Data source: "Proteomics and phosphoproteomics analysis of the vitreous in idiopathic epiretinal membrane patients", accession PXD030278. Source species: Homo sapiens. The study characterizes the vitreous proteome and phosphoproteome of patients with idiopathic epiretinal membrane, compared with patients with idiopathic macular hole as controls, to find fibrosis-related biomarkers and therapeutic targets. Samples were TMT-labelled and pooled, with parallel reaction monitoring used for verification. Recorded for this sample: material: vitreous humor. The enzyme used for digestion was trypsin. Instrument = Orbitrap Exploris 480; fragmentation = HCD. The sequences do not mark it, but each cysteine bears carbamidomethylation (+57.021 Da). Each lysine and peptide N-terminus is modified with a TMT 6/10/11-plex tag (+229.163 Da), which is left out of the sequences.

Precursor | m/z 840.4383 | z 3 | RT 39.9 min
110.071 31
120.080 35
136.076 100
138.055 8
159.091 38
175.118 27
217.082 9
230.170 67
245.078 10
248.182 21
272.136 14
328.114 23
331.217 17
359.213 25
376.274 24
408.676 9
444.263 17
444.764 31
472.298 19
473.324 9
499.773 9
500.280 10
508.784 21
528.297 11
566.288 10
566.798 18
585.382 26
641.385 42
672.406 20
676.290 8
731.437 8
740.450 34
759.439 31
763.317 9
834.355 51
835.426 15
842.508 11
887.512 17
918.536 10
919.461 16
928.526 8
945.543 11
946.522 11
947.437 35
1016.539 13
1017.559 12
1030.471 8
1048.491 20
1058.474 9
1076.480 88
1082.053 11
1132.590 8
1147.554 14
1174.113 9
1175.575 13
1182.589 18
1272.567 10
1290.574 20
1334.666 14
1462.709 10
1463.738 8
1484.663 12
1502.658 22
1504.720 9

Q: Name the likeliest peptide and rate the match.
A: ELLSSWLQSDDEPEKER (confidence 99%)

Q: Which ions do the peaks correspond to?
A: 175.12 -> y(1) | 331.22 -> y(3)++ | 887.51 -> y(5) | 444.26 -> y(5)++ | 1016.54 -> y(6) | 508.78 -> y(6)++ | 566.29 -> y(7)++ | 359.21 -> b(1) | 472.30 -> b(2) | 585.38 -> b(3) | 672.41 -> b(4) | 759.44 -> b(5) | 499.77 -> y(6)-H2O++ | 159.09 -> Imm-W | 230.17 -> intact tag

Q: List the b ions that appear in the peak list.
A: b1, b2, b3, b4 and b5.

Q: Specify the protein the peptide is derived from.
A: Inter-alpha-trypsin inhibitor heavy chain H5 (ITIH5, Q86UX2), residues 584 to 600.